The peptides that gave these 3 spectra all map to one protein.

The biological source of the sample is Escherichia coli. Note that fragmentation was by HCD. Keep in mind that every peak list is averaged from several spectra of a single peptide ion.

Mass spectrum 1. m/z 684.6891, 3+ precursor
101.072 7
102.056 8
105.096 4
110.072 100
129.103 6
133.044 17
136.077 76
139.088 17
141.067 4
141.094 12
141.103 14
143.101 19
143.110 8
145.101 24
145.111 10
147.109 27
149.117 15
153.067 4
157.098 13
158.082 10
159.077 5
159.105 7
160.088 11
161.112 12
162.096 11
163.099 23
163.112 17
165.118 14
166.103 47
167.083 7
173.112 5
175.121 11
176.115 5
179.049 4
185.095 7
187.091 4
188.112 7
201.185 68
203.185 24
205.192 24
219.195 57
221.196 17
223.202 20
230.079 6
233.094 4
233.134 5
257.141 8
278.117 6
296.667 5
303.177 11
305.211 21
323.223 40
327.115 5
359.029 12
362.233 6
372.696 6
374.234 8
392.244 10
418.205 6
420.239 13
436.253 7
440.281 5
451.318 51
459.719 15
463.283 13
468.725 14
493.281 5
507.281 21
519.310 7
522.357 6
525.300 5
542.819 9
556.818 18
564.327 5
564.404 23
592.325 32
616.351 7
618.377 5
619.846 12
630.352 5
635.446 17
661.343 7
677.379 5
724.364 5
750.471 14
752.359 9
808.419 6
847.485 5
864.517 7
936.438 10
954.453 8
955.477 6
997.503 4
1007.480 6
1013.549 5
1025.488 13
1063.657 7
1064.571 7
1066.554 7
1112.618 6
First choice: (+304.21)-SAEC(+57.02)TTAYNN(+0.98)ALK(+304.21) - strong, 95%
Ion assignments:
- imm. E, 102.056
- imm. C(cam), 133.044
- imm. Y, 136.077
- tag ion, 305.211
- b1, 392.244
- y1, 451.318
- b2, 463.283
- a3, 564.327
- y2, 564.404
- b3, 592.325
- y3, 635.446
- a4, 724.364
- y4, 750.471
- b4, 752.359
- y5-NH3, 847.485
- y5, 864.517
- b6-H2O, 936.438
- b6, 954.453
- a7, 997.503
- b7-H2O, 1007.480
- b7, 1025.488

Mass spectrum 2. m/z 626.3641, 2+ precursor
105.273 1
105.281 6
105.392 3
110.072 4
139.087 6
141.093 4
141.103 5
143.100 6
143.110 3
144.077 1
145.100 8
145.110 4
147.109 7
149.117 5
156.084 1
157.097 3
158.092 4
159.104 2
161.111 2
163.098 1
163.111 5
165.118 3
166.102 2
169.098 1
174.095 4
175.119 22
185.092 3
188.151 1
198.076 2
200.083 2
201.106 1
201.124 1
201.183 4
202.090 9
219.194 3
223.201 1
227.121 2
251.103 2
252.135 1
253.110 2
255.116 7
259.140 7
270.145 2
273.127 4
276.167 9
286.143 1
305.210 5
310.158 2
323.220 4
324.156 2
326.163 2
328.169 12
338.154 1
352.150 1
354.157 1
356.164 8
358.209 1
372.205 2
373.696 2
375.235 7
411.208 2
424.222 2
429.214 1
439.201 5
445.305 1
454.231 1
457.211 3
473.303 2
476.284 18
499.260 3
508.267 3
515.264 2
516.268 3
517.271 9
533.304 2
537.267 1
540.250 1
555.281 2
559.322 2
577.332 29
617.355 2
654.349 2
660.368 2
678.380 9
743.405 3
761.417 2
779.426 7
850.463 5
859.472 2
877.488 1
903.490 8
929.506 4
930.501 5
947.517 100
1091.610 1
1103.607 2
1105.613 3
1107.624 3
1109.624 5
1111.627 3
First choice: (+304.21)-PATTTTVTR - very strong, 99%
Ion assignments:
- y1-NH3, 158.092
- y1, 175.119
- y2-NH3, 259.140
- y2, 276.167
- tag ion, 305.210
- y3-NH3, 358.209
- y3, 375.235
- a2, 445.305
- b2, 473.303
- y4, 476.284
- y5-H2O, 559.322
- y5, 577.332
- precursor-H2O^2, 617.355
- y6-H2O, 660.368
- y6, 678.380
- y7-H2O, 761.417
- y7, 779.426
- y8, 850.463
- b6, 877.488

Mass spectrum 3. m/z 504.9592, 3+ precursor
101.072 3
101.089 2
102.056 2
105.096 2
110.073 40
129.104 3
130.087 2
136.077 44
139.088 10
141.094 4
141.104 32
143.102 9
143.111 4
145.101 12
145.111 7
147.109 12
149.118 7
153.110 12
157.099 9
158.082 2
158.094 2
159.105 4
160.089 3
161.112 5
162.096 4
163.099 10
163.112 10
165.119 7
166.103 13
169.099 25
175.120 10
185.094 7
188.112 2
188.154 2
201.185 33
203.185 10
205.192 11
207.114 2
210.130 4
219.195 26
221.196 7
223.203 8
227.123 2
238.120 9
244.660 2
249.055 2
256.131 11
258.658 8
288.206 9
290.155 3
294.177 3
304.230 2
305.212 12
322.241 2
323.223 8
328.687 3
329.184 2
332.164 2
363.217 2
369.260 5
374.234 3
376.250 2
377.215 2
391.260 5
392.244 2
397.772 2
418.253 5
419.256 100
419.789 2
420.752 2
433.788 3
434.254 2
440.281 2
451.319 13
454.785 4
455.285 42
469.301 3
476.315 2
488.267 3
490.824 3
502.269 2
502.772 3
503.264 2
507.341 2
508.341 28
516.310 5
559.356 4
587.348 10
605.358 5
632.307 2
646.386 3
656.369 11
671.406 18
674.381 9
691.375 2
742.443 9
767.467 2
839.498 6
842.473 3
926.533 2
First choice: (+304.21)-NPASPAYGK(+304.21) - very strong, 99%
Ion assignments:
- imm. Y, 136.077
- int PAS-H2O, 238.120
- int PAS, 256.131
- tag ion, 305.212
- int PAY, 332.164
- a1, 391.260
- b1, 419.256
- y1, 451.319
- y2, 508.341
- b2, 516.310
- a3, 559.356
- b3, 587.348
- a4, 646.386
- b4-H2O, 656.369
- y3, 671.406
- b4, 674.381
- y4, 742.443
- y5, 839.498
- b6, 842.473
- y6, 926.533

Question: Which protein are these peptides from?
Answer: UPF0441 protein YgiB (ygiB, P0ADT2).

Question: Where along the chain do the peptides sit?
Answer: SAECTTAYNNALK (61-73), NPASPAYGK (151-159), PATTTTVTR (188-196).

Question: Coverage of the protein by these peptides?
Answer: The peptides include 31 of the 223 residues of the protein (14%).